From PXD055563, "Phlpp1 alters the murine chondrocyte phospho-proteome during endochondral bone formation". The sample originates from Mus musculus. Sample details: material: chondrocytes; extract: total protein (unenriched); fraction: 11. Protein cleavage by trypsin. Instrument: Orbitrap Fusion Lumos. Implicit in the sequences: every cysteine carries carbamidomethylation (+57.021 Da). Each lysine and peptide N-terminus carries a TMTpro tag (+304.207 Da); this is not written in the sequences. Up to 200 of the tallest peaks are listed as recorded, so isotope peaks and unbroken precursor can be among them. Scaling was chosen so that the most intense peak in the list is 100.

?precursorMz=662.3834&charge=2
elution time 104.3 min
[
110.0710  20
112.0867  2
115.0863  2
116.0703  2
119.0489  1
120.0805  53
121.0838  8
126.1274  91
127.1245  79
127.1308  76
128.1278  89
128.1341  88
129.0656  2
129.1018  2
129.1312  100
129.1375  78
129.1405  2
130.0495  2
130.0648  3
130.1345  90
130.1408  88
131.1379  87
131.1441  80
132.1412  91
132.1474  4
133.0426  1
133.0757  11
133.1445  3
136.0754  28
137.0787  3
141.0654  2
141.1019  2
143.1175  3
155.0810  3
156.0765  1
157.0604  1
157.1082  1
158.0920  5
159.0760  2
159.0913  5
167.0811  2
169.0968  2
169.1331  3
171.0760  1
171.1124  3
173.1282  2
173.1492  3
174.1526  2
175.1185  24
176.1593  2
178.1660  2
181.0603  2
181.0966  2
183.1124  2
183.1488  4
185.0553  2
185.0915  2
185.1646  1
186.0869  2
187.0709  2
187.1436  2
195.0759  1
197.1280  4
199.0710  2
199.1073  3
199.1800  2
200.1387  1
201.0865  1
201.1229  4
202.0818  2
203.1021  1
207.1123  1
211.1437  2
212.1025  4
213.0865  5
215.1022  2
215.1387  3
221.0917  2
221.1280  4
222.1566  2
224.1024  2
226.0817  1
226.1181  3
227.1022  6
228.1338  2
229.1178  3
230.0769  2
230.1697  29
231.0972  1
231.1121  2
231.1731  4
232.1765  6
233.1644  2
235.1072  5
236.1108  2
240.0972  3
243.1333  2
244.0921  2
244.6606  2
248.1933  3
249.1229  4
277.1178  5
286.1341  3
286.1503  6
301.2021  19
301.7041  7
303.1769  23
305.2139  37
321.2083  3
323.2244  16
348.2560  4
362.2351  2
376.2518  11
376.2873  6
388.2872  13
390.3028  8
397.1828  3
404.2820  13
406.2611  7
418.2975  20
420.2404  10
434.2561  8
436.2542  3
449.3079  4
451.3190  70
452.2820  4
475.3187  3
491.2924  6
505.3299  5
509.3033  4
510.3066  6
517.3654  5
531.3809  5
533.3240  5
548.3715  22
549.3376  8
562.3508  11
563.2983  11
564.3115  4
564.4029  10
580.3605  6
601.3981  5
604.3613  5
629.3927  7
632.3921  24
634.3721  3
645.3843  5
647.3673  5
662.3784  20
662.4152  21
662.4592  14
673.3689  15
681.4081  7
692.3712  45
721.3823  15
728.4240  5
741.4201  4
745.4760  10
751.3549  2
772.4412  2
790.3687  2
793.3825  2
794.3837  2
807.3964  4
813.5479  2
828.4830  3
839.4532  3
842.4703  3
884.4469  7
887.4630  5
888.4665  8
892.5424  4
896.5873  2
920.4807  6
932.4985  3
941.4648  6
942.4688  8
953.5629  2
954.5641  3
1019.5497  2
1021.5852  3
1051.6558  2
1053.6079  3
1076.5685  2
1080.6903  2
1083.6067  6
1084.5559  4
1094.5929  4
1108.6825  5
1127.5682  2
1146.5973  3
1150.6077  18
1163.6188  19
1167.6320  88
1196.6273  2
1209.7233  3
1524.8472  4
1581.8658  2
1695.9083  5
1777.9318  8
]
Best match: VLDIFEQR - 0.99
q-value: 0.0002
Protein match: Rho guanine nucleotide exchange factor 40 (Arhgef40, Q3UPH7)
Protein positions: 851-858
Species: Mus musculus
Ion assignments:
reporter	129.13
reporter	132.14
reporter	126.13
reporter	130.13
reporter	128.13
reporter	130.14
reporter	128.13
reporter	131.14
reporter	131.14
reporter	127.12
reporter	129.14
reporter	127.13
imm. F	120.08
y5	692.37
intact tag	305.21
b3	632.39
y1	175.12
y2	303.18
precursor++	662.38
b1	404.28
b4	745.48
imm. F isotope	121.08
y7	920.48
a1	376.29
y2-NH3	286.15
y1-NH3	158.09
b2	517.37
b5	892.54
y6	807.40
reporter	132.15
reporter	133.14
b6	1021.59
imm. R-NH3	112.09
reporter	129.14
y6-NH3	790.37
y1-H2O	157.11